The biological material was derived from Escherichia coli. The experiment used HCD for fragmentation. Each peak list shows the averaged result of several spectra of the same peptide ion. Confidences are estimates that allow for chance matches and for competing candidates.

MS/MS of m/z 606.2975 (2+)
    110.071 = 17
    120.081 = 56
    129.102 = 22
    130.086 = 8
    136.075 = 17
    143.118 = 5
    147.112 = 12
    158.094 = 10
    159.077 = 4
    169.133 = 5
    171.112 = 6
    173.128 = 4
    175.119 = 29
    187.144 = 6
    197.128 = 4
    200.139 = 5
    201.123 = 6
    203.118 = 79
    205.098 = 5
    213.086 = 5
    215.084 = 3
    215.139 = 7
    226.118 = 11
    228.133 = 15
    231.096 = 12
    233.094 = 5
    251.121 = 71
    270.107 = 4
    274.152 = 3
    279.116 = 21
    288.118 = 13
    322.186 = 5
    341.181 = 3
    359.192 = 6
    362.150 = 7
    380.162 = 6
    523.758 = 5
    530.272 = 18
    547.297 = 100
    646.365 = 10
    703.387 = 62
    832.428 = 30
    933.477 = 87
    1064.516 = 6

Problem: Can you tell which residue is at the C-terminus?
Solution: Arginine, symbol R.

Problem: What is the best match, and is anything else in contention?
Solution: FMTEGVPQFR [0.99]

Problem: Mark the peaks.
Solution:
ion	m/z
imm. F	120.08
y1-NH3+	158.09
internal-VP-CO	169.13
y1+	175.12
internal-VP	197.13
internal-MT-CO	205.10
internal-TE-H2O	213.09
internal-MT-H2O	215.08
internal-PQ	226.12
internal-TE	231.10
internal-MT	233.09
a2+	251.12
internal-TEG-H2O	270.11
b2+	279.12
internal-TEG	288.12
y2+	322.19
b3-H2O+	362.15
b3+	380.16
y9-H2O++	523.76
y4-NH3+	530.27
y4+	547.30
y5+	646.37
y6+	703.39
y7+	832.43
y8+	933.48
y9+	1064.52